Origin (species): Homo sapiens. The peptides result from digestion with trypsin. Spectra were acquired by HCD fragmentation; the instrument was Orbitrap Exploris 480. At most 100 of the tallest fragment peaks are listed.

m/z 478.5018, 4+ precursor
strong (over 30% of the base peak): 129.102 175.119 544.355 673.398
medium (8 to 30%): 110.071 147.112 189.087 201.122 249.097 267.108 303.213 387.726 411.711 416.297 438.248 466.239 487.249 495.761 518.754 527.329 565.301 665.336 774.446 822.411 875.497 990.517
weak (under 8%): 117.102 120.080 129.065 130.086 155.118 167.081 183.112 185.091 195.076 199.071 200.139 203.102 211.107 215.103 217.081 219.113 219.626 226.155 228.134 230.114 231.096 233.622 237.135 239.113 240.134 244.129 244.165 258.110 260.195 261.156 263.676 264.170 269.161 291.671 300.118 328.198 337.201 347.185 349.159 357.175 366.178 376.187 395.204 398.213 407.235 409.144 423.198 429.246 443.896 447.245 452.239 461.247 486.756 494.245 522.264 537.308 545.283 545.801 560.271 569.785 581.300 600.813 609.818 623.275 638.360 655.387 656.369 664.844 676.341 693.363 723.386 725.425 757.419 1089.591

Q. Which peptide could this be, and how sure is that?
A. AKEHVQEVDTTEQLKR (prob. 95%)

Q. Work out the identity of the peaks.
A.
  110.071 imm. H
  175.119 y1
  183.112 b2-NH3
  185.091 internal TT-H2O
  189.087 internal DT-CO
  199.071 internal DT-H2O
  200.139 b2
  203.102 internal TT
  215.103 internal VD
  217.081 internal DT
  228.134 internal VQ
  230.114 internal QE-CO
  231.096 internal TE
  233.622 b4 2+
  237.135 internal HV
  239.113 internal EH-CO
  249.097 internal EH-H2O
  258.110 internal QE
  264.170 y4-NH3 2+
  267.108 internal EH
  303.213 y2
  328.198 y5-H2O 2+
  337.201 y5 2+
  347.185 b6 2+
  357.175 internal VQE
  366.178 internal EHV
  387.726 y6 2+
  395.204 internal KEH
  411.711 b7 2+
  416.297 y3
  429.246 y7-H2O 2+
  438.248 y7 2+
  452.239 b8-H2O 2+
  461.247 b8 2+
  466.239 b4
  486.756 y8-H2O 2+
  487.249 y8-NH3 2+
  495.761 y8 2+
  518.754 b9 2+
  527.329 y4-NH3
  544.355 y4
  560.271 b10-H2O 2+
  565.301 b5
  600.813 y10-H2O 2+
  609.818 y10 2+
  655.387 y5-H2O
  656.369 y5-NH3
  664.844 y11-H2O 2+
  665.336 y11-NH3 2+
  673.398 y5
  676.341 b6-NH3
  693.363 b6
  723.386 y12 2+
  757.419 y6-NH3
  774.446 y6
  822.411 b7
  875.497 y7
  990.517 y8
  1089.591 y9